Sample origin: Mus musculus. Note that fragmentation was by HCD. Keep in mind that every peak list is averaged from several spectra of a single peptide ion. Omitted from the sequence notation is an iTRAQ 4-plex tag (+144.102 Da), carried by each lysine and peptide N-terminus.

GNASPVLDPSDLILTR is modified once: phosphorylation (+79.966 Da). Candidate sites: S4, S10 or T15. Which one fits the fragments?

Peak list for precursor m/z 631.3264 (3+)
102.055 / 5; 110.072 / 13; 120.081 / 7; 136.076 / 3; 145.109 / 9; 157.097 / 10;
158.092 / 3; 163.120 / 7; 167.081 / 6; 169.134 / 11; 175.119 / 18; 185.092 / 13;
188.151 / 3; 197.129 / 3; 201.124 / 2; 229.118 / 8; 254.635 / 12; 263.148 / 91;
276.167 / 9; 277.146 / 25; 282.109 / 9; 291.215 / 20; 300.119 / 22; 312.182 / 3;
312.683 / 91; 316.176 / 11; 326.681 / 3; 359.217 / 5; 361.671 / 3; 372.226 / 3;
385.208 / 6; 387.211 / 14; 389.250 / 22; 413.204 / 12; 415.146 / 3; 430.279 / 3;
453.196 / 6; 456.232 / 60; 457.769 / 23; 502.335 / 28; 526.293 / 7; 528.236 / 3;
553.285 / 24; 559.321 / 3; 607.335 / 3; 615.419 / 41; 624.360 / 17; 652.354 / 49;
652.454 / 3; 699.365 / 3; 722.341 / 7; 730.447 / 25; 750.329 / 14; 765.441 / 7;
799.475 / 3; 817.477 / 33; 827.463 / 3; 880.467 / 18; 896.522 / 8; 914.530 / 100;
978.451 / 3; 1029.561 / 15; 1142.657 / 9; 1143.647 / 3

y8^2 at 457.769, y7 at 817.477 and y8 at 914.530 can be explained by S4 but not by S10. When tested against y5 at 615.419, y7 at 817.477 and y8 at 914.530, the placement at S4 holds and the placement at T15 does not. The site is S4, that is, GNAS[Phospho]PVLDPSDLILTR.

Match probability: 0.99
Fragment annotation: 145.109 whole tag | 157.097 internal PS-CO | 158.092 y1-NH3 | 167.081 internal PS-H2O | 169.134 internal PV-CO | 175.119 y1 | 185.092 internal PS | 197.129 internal PV | 201.124 internal LD-CO | 229.118 internal LD | 276.167 y2 | 282.109 internal DPS-H2O | 300.119 internal DPS | 316.176 b2 | 359.217 a3 | 372.226 y3-NH3 | 387.211 b3 | 389.250 y3 | 413.204 internal LDPS | 415.146 internal DPSD | 456.232 b4-H3PO4 | 457.769 y8^2 | 502.335 y4 | 526.293 internal PSDLI | 553.285 b5-H3PO4 | 615.419 y5 | 652.354 b6-H3PO4 | 722.341 a6 | 730.447 y6 | 750.329 b6 | 765.441 b7-H3PO4 | 799.475 y7-H2O | 817.477 y7 | 880.467 b8-H3PO4 | 896.522 y8-H2O | 914.530 y8 | 1029.561 y9